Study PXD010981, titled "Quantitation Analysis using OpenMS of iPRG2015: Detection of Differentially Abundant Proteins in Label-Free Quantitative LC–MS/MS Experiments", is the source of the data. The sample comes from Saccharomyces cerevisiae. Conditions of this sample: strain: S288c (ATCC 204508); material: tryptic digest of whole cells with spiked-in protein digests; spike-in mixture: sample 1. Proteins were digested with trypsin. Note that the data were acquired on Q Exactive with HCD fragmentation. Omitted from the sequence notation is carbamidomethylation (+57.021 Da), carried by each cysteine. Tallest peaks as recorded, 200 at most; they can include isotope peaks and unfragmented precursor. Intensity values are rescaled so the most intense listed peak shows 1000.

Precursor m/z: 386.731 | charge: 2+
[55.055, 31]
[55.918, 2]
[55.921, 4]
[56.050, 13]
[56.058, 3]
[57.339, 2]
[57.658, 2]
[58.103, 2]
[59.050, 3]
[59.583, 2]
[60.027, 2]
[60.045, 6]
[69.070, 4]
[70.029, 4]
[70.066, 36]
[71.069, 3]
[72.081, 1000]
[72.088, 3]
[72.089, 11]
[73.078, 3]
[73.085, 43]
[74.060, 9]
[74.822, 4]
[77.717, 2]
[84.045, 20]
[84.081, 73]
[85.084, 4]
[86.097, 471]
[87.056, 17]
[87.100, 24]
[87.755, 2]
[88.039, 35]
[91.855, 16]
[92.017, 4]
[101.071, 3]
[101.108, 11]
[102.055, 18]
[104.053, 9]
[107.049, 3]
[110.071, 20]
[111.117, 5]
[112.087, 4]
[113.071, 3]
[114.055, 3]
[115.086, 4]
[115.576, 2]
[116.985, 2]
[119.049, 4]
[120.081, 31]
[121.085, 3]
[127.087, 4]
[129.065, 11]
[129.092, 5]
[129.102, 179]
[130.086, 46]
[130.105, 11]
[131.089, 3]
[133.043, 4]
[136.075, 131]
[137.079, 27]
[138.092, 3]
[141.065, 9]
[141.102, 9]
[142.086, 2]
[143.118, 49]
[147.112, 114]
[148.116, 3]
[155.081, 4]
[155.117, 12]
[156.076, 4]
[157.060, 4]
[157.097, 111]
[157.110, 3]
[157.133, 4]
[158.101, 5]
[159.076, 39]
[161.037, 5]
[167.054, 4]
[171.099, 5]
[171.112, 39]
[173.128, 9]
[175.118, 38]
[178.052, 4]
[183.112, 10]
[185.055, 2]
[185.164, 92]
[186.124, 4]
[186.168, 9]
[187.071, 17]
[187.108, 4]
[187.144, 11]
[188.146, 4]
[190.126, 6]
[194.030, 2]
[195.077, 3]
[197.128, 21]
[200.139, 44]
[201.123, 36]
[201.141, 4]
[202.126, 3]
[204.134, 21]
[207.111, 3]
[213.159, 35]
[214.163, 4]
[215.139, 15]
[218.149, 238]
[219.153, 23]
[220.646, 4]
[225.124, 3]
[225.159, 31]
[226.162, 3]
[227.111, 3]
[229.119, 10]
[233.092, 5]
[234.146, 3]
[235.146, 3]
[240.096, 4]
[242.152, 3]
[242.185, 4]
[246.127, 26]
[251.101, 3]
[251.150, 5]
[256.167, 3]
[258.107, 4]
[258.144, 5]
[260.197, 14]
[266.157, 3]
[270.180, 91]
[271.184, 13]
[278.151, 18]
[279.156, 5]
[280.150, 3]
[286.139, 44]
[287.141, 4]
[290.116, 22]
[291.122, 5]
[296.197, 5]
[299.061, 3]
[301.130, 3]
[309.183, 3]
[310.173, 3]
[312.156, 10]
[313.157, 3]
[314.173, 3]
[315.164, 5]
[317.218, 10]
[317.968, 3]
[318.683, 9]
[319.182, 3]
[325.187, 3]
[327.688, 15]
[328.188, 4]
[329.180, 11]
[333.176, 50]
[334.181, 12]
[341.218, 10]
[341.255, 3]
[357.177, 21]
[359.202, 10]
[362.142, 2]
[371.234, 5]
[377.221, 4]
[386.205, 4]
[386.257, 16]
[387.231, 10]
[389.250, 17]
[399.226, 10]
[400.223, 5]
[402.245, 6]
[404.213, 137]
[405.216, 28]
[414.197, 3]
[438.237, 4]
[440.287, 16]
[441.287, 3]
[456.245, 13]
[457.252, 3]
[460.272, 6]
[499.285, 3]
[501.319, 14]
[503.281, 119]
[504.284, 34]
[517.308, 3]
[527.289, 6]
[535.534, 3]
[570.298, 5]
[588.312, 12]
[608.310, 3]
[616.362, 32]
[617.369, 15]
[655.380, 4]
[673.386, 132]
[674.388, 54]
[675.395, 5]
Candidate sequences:
- VGLVADAK (0.99)
Modified residues: none; Chemical formula: C34H61N9O11; Calculated mass: 771.4491 Da; Explained intensity: 75%; Backbone bonds with an ion: 7 of 7; Protein: Alanine/arginine aminopeptidase (AAP1, P37898); Taxon: Saccharomyces cerevisiae; Order not fixed by the main ion series: none
Peak assignments:
72.081  imm. V
86.097  imm. L/I
218.149  y2
129.102  a2
404.213  y4
673.386  y7
503.281  y5
147.112  y1
157.097  b2
185.164  int(LV-CO)
270.180  b3
84.081  imm. K-NH3
674.388  y7 13C
333.176  y3
143.118  int(GL-CO)
130.086  y1-NH3
200.139  y2-H2O
286.139  int(VAD)
171.112  int(GL)
159.076  int(AD-CO)
201.123  y2-NH3
88.039  imm. D
213.159  int(LV)
504.284  y5 13C
616.362  y6
405.216  y4 13C
87.100  imm. L/I 13C
219.153  y2 13C
357.177  int(VADA)
187.071  int(AD)
440.287  b5
617.369  y6 13C
271.184  b3 13C
334.181  y3 13C
101.108  imm. K
130.105  a2 13C
341.218  int(GLVA)
399.226  int(LVAD)
186.168  int(LV-CO) 13C
315.164  y3-H2O
158.101  b2 13C
675.395  y7 13C2
655.380  y7-H2O
386.205  y4-H2O
287.141  int(VAD) 13C
258.107  int(ADA)
242.185  a3
85.084  imm. K-NH3 13C
201.141  y2-H2O 13C
214.163  int(LV) 13C
148.116  y1 13C
202.126  y2-NH3 13C
441.287  b5 13C
131.089  y1-NH3 13C